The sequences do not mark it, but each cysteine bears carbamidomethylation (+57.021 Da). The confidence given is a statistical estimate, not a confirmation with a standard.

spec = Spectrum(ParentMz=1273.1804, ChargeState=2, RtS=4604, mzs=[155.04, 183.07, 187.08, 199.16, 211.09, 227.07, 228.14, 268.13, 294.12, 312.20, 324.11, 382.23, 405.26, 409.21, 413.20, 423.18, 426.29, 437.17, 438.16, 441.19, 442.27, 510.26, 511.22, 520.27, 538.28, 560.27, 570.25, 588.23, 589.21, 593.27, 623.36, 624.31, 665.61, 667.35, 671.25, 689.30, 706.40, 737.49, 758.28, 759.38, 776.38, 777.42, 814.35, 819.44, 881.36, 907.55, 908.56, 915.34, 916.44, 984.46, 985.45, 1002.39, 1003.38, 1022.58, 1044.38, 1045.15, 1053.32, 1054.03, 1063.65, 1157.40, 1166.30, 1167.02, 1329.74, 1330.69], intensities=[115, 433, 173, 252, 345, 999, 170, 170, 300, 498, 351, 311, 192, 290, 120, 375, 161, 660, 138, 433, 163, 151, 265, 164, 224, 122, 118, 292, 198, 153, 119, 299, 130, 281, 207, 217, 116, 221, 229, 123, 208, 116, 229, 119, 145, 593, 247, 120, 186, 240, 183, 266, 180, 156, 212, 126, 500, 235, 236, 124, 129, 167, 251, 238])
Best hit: DVPEPITEFTSPPLDGLLLENIK(+8)
Match probability: 99%
Chemical formula: C110[13C]6H185N23[15N]2O38
Precursor error: +0.3 ppm
Intensity explained: 42%
Species: Saccharomyces cerevisiae
Stretches of unproven order: D1-V2, I6-E8, F9-S11, P12-L14, G16-L17
Assignments: y8 (907.55), y19(2+) (1053.32), b3 (312.20), b4 (441.19), b4-H2O (423.18), y3 (382.23), b3-H2O (294.12), y5 (624.31), y4 (511.22), y12 (1329.74), y8 iso1 (908.56), y12 iso1 (1330.69), b5 (538.28), y6 (737.49), a2 (187.08), y2 (268.13), b5-H2O (520.27), b4 iso1 (442.27), y9 (1022.58), a5 (510.26), b8 (881.36), y12(2+) (665.61), y21(2+) (1166.30), a4 (413.20), a6 (623.36), y1 (155.04)

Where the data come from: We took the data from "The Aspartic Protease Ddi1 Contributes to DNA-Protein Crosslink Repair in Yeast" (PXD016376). The sample was prepared from Saccharomyces cerevisiae. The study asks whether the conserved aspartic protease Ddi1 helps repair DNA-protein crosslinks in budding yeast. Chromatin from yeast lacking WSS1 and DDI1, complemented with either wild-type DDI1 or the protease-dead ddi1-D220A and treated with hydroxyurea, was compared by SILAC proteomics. Recorded for this sample: material: chromatin fraction. The protease used was trypsin. Fragmentation by HCD; spectra measured on Orbitrap Fusion. Expect fragment mass errors of up to 0.5 m/z.